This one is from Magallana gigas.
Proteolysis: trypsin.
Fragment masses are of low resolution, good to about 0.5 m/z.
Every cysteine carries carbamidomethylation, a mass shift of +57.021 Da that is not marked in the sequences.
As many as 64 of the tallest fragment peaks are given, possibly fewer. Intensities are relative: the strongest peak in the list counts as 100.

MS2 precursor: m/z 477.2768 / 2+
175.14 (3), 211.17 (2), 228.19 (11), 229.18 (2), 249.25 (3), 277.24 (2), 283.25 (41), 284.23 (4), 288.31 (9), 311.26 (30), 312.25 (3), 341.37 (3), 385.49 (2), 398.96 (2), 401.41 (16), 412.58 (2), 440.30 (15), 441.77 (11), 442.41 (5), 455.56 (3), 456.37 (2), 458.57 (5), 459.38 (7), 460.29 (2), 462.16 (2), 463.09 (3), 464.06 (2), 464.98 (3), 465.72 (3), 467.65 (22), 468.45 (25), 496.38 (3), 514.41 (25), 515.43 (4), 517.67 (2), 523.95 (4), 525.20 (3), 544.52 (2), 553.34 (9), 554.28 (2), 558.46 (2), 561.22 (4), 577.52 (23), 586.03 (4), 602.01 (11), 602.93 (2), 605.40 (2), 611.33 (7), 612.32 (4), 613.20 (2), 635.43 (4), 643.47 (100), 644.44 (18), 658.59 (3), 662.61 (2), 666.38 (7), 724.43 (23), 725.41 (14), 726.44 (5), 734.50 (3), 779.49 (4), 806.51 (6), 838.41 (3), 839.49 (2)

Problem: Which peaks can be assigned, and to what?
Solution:
175.14: y1 +R
288.31: y2 +I
401.41: y3 +L
514.41: y4 +I
643.47: y5 +E
806.51: y6 +Y
311.26: b2 +FY
440.30: b3 +E
553.34: b4 +I
666.38: b5 +L
779.49: b6 +I
283.25: a2
468.45: parent-H2O++
515.43: y4 isotope
554.28: b4 isotope
644.44: y5 isotope

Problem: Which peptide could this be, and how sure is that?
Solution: FYEILIR
Estimated probability: 99%
Also possible: none close

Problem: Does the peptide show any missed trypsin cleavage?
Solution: The peptide contains none.

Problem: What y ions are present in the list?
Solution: y1, y2, y3, y4, y5 and y6.

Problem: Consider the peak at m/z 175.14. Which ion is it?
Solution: m/z 175.14 is labelled y1, which refers to the last residue (R), charge 1+.

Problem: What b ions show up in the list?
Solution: b2, b3, b4, b5 and b6.